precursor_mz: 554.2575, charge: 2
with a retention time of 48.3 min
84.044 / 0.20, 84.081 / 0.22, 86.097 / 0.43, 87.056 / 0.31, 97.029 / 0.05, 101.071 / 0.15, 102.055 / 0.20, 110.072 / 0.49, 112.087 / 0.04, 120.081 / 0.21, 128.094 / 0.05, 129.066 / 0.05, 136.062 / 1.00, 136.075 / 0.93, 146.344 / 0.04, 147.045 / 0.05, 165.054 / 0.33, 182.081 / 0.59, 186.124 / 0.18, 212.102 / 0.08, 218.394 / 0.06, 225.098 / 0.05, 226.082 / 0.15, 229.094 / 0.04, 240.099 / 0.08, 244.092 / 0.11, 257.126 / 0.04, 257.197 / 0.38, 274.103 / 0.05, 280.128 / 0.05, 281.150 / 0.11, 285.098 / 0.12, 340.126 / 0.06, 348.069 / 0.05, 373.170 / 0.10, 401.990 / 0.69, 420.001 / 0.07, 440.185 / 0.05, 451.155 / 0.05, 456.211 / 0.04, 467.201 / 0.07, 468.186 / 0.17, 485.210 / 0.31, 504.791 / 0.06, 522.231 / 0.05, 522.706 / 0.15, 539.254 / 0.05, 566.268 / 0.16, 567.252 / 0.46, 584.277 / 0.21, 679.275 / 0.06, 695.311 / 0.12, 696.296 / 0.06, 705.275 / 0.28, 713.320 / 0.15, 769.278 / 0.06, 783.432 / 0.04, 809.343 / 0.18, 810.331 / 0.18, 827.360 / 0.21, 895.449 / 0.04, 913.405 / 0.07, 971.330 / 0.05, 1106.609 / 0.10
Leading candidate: QQNNVENVY (99%)
PTMs: none
Precursor error: +1.1 ppm
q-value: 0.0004
Observed mass: 1106.500 Da
Residues whose order the peaks leave open: none
Ion assignments:
136.075,imm Y
182.081,y1
567.252,b5-NH3
485.210,b4
87.056,imm N
584.277,b5
827.360,b7
84.044,imm E-H2O
102.055,imm E
810.331,b7-NH3
809.343,b7-H2O
468.186,b4-NH3
566.268,b5-H2O
713.320,b6
101.071,a1
695.311,b6-H2O
281.150,y2
240.099,b2-NH3
467.201,b4-H2O
696.296,b6-NH3
257.126,b2

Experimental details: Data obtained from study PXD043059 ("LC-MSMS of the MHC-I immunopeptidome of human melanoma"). In terms of species, the sample is from Homo sapiens. Sample details: extract: MHC class I immunoprecipitated peptides. The spectra come from peptides that were not subjected to protease digestion. Note that the instrument was orbitrap.